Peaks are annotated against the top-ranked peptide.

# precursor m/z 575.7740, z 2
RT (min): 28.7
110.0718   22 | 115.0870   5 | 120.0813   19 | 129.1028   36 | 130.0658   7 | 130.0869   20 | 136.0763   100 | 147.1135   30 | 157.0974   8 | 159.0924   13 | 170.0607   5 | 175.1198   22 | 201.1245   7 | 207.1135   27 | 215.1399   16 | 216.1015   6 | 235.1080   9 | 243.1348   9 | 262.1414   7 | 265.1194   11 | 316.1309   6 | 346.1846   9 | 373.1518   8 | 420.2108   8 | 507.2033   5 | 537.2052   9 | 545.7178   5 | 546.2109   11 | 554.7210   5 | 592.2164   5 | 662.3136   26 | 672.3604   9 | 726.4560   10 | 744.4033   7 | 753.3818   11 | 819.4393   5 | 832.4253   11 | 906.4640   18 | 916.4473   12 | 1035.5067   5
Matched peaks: 136.0763: immonium Y; 129.1028: y_1-H2O; 147.1135: y_1; 207.1135: a_2; 130.0869: y_1-NH3; 916.4473: y_8; 753.3818: y_7; 235.1080: b_2; 420.2108: y_4
Possible identities:
1. YAYGYLSGEK [probable, 90%]
Molecular formula: C54H75N11O17
Mass error: -0.7 ppm
Share of listed intensity explained: 45%
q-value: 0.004
Order not shown by the fragments: Y1-A2, G4-L6, S7-E9

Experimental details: Cleaved with trypsin. The data were collected using HCD fragmentation.